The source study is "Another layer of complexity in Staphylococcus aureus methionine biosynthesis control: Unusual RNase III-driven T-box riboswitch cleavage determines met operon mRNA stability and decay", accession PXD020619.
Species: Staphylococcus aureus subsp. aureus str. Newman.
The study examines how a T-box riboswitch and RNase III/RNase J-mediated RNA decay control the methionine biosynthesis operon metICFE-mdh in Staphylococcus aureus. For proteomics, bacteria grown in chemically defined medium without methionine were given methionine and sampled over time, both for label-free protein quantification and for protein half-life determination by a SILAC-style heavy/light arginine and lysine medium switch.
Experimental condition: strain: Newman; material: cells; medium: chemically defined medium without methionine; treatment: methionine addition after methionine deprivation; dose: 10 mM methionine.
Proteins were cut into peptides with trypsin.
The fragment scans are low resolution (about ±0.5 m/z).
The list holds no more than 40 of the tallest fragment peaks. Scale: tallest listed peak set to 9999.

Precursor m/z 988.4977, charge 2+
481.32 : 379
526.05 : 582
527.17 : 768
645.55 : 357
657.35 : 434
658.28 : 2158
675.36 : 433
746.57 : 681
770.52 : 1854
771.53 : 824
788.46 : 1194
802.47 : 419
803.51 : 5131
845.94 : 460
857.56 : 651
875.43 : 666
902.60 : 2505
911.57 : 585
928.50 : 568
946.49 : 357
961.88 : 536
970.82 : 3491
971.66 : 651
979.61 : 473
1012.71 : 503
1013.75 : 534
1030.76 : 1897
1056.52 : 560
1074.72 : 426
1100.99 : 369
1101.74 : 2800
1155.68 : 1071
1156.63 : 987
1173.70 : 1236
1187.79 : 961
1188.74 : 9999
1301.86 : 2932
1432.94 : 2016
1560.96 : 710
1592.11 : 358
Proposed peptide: QASEQMISAQVGTYDVIK[Label:13C(6)15N(2)]
Estimated confidence: 0.99
Mods: a heavy SILAC label on K18; Calculated mass: 1974.9812 Da; Explained intensity: 79%; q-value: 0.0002; Protein: Putative lipid kinase NWMN_0695 (NWMN_0695, A6QF35); Organism: Staphylococcus aureus; Observed mass: 1974.981 Da; Order not shown by the fragments: Q1-E4, Y14-K18
Peak annotations:
481.32 : 379 "?"
526.05 : 582 "?"
527.17 : 768 "?"
645.55 : 357 "y5"
657.35 : 434 "b6-H2O"
658.28 : 2158 "b6-NH3"
675.36 : 433 "b6"
746.57 : 681 "y6"
770.52 : 1854 "b7-H2O"
771.53 : 824 "?"
788.46 : 1194 "b7"
802.47 : 419 "?"
803.51 : 5131 "y7"
845.94 : 460 "?"
857.56 : 651 "b8-H2O"
875.43 : 666 "b8"
902.60 : 2505 "y8"
911.57 : 585 "?"
928.50 : 568 "b9-H2O"
946.49 : 357 "b9"
961.88 : 536 "?"
970.82 : 3491 "?"
971.66 : 651 "?"
979.61 : 473 "parent-H2O 2+"
1012.71 : 503 "y9-H2O"
1013.75 : 534 "y9-NH3"
1030.76 : 1897 "y9"
1056.52 : 560 "b10-H2O"
1074.72 : 426 "b10"
1100.99 : 369 "?"
1101.74 : 2800 "y10"
1155.68 : 1071 "b11-H2O"
1156.63 : 987 "?"
1173.70 : 1236 "b11"
1187.79 : 961 "?"
1188.74 : 9999 "y11"
1301.86 : 2932 "y12"
1432.94 : 2016 "y13"
1560.96 : 710 "y14"
1592.11 : 358 "?"